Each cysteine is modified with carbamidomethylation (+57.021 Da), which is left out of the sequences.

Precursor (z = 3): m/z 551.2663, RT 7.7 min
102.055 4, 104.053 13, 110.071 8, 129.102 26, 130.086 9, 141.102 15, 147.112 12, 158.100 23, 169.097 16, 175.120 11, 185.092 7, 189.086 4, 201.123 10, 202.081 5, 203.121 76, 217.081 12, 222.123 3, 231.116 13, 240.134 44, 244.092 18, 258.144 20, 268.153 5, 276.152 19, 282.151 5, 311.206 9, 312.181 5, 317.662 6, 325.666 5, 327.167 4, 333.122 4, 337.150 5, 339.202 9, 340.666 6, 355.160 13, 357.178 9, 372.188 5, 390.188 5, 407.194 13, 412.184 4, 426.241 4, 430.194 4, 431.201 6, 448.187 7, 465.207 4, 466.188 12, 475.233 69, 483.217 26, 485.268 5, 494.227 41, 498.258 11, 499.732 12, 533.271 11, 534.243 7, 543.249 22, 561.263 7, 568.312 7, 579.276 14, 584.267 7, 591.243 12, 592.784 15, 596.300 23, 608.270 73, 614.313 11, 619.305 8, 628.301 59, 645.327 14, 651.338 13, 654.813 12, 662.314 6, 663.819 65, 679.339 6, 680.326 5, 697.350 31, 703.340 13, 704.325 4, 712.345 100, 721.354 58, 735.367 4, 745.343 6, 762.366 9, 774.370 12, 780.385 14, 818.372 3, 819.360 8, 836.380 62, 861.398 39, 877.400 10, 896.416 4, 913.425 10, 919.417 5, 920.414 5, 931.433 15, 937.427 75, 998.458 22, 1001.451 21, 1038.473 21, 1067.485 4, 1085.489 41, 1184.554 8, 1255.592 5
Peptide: EKDQLTTDLNSMEK (confidence 99%)
Modifications: none; Molecular formula: C67H114N18O28S; Precursor mass error: +0.0 ppm; Explained intensity: 41%; Backbone bonds with an ion: 10 of 13; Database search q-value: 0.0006; Residues the ladder does not order: E1-K2, D3-L5
Assignments: 102.06: a1, 104.05: immonium M, 129.10: y1-H2O, 130.09: y1-NH3, 147.11: y1, 240.13: b2-H2O, 258.14: b2, 276.15: y2, 333.12: NSM internal, 355.16: b3-H2O, 357.18: DQL internal, 372.19: KDQ internal, 407.19: y3, 430.19: DLNS internal, 483.22: b4-H2O, 485.27: KDQL internal, 494.23: y4, 591.24: y5-NH3, 596.30: b5-H2O, 608.27: y5, 614.31: b5, 697.35: b6-H2O, 703.34: y6-H2O, 704.33: y6-NH3, 721.35: y6, 818.37: y7-H2O, 819.36: y7-NH3, 836.38: y7, 913.43: b8-H2O, 919.42: y8-H2O, 931.43: b8, 937.43: y8, 1038.47: y9

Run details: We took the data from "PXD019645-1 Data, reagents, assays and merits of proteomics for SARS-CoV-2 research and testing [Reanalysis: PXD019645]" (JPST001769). The enzyme used for digestion was trypsin. Instrument | Orbitrap Fusion Lumos.